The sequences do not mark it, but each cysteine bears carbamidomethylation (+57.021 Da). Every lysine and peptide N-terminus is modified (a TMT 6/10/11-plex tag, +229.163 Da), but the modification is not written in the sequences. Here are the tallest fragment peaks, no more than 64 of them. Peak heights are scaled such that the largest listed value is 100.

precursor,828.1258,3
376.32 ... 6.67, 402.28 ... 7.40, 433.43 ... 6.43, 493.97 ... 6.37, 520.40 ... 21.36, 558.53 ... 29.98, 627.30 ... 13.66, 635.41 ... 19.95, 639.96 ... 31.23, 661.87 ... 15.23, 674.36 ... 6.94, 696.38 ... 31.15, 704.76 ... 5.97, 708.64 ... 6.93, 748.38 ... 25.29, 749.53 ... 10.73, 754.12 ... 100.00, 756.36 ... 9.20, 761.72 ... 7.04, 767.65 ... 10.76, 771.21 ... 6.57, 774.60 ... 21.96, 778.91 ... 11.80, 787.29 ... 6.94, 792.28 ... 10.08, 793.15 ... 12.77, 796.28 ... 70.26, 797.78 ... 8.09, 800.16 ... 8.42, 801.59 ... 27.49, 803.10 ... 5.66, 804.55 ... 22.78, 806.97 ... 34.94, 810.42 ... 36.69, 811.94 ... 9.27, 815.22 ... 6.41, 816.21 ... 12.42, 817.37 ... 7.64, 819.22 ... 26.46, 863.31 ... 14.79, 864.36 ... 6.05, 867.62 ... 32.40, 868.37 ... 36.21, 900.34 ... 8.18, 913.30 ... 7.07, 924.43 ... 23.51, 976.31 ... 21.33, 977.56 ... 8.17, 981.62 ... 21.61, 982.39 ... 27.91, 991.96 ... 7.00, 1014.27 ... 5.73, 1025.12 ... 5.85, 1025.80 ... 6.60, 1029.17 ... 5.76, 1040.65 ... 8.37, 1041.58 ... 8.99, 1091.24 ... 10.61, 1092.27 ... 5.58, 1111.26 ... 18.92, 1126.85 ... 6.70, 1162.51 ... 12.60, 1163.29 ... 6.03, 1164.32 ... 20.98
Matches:
1. GDKQVEYLDLDLDSGK (0.99)
Modifications: only the fixed ones; Formula: C101[13C]12H183N22[15N]3O36; Calculated monoisotopic mass: 2481.3571 Da; Error: -0.6 ppm; Bond coverage: 12 of 15; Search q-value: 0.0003; Protein: GRB2-associated-binding protein 1 (GAB1, Q13480); Species: Homo sapiens; Stretches of unproven order: G1-D2, K3-V5
Explained peaks: 376.32 [y1], 433.43 [y2], 520.40 [y3], 635.41 [y4], 748.38 [y5], 863.31 [y6], 976.31 [y7], 402.28 [b2], 493.97 [b5++], 558.53 [b6++], 639.96 [b7++], 696.38 [b8++], 754.12 [b9++], 810.42 [b10++], 868.37 [b11++], 924.43 [b12++], 982.39 [b13++], 1025.80 [b14++], 801.59 [b10-H2O++], 749.53 [y5 isotope], 864.36 [y6 isotope]

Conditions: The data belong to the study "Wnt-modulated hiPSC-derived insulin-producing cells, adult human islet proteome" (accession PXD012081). The sample comes from Homo sapiens. Sample details: run type: fraction series; material: hiPSC-derived pancreatic endocrine cells and adult pancreatic islets (mixed in TMT pool); extract: basic pH reversed-phase peptide fraction. Peptides were produced with trypsin as the protease. Mass spectrometer Orbitrap Fusion, fragmentation CID. Fragment m/z values are accurate only to about 0.5.